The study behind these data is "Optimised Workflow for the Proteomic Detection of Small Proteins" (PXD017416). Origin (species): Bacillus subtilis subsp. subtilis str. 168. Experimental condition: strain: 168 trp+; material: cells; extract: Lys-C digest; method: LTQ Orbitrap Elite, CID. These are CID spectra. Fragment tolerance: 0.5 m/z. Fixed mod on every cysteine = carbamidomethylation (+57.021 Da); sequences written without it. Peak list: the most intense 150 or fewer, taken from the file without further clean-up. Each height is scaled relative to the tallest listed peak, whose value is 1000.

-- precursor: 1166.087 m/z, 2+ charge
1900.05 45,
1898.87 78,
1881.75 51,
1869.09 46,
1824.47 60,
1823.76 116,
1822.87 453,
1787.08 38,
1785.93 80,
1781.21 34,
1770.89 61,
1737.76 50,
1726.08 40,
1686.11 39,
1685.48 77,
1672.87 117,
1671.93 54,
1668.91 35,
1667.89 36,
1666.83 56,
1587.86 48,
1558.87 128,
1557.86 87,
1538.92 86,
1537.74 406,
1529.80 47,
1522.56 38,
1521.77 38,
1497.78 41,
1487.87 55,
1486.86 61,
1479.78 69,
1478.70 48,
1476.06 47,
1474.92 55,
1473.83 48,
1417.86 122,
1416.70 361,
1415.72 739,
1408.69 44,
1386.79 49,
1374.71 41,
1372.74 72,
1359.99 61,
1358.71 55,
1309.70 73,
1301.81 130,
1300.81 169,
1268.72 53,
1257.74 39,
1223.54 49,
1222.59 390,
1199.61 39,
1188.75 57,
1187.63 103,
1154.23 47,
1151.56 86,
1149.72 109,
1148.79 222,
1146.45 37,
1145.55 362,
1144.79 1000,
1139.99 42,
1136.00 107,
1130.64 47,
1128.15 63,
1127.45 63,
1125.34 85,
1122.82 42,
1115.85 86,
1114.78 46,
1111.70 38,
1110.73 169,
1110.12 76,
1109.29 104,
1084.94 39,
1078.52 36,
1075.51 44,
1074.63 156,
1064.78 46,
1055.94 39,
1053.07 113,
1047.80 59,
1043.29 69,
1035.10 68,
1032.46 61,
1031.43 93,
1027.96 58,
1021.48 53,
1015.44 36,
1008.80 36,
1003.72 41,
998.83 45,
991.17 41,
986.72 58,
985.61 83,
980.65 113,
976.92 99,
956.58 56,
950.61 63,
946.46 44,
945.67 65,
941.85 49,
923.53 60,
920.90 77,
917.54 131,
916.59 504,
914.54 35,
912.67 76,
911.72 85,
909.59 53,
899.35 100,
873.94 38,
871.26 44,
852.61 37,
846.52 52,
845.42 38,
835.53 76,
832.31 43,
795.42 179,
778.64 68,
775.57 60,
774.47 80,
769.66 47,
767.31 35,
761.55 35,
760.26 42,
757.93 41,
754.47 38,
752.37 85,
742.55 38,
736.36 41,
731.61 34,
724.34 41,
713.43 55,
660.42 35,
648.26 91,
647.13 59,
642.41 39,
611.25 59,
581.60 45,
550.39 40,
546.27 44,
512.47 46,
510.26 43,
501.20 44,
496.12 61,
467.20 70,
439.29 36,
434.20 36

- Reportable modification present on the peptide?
  No, none.

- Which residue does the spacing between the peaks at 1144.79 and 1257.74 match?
  The gap is 112.95, which matches leucine or isoleucine (L/I), residue mass 113.08.

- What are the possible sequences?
  TMEERLANEILDAANNTGAAVK [99%]

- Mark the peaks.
  - y7, 660.42
- y8, 774.47
- y10, 916.59
- b8, 945.67
- y19++, 985.61
- b9, 1074.63
- b9 M+1, 1075.51
- y21++, 1115.85
- y12, 1144.79
- b10, 1187.63
- b10 M+1, 1188.75
- y13, 1257.74
- b11, 1300.81
- b11 M+1, 1301.81
- y14, 1386.79
- b12, 1415.72
- b12 M+1, 1416.70
- b13, 1486.86
- b13 M+1, 1487.87
- b14, 1557.86
- b15, 1671.93
- b16, 1785.93
- b16 M+1, 1787.08

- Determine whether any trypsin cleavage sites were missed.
  Cleavage was missed after R5, for a total of 1.

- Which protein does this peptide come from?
  Small ribosomal subunit protein uS7 (rpsG, P21469), residues 115 to 136.